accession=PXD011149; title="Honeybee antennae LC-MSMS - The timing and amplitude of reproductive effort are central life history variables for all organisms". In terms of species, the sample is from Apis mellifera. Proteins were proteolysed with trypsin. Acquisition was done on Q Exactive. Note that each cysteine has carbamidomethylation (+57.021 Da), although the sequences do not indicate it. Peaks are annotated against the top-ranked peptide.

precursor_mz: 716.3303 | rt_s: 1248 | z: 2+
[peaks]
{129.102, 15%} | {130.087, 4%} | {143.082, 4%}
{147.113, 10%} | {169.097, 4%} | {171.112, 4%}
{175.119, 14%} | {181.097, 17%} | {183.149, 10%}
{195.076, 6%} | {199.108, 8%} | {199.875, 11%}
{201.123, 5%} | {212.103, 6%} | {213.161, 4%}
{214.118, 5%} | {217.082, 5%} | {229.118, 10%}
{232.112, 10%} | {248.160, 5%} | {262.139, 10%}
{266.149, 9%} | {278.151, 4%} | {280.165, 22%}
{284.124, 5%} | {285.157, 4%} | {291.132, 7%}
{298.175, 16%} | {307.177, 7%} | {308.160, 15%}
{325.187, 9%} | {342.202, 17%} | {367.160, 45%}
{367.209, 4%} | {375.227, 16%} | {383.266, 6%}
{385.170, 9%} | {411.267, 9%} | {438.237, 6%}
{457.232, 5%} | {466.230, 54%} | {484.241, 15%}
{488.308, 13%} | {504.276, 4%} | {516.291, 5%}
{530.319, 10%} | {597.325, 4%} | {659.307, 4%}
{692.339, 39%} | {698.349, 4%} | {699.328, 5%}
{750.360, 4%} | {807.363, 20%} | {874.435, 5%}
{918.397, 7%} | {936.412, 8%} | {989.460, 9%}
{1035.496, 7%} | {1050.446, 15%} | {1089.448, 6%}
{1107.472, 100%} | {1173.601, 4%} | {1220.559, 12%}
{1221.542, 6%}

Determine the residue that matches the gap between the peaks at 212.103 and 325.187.
The residue matching the gap of 113.084 is leucine or isoleucine (L/I), residue mass 113.084.

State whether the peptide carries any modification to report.
No, there is none to report.

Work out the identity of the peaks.
  1107.472 y_10
  692.339 y_6
  807.363 y_7
  308.160 b_3-NH3
  1050.446 y_9
  175.119 y_1
  1220.559 y_11
  325.187 b_3
  936.412 y_8
  918.397 y_8-H2O
  307.177 b_3-H2O
  195.076 b_2-NH3
  212.103 b_2
  285.157 int IGN
  504.276 y_4
  659.307 y_12++

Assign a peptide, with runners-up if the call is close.
NPIGNEDGMETVR [0.99]